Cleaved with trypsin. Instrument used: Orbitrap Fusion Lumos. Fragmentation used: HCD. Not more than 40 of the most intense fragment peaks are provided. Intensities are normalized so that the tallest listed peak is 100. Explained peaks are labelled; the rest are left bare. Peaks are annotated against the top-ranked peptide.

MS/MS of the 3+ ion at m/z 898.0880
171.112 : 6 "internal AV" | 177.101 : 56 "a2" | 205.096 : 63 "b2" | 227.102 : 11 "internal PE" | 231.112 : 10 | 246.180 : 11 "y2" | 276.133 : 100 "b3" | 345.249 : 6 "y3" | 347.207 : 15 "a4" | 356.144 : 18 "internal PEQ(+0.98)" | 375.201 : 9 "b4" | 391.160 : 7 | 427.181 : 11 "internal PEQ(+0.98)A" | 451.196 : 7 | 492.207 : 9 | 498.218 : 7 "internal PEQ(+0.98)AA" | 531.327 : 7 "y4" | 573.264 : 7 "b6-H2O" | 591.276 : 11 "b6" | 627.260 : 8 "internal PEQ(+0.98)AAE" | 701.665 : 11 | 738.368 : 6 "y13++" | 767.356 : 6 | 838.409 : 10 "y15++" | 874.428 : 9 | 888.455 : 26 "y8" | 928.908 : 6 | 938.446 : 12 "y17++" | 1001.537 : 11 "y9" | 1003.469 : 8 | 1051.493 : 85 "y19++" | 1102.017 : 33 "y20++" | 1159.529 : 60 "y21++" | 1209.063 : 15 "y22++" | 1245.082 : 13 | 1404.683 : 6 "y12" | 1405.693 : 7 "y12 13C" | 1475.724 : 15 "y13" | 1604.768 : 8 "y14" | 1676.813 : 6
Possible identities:
- GFAVDTPEQ(+0.98)AAEAC(+57.02)DKIGGNEWVVK	95%
Elemental formula: C117H178N30O41S
Monoisotopic mass: 2691.2486 Da
Cleavages seen: 15 of 24
Precursor neutral mass: 2691.242 Da
Order not fixed by the main ion series: G1-F2, P7-E8, Q9-A10, C14-K16, G18-E21, V24-K25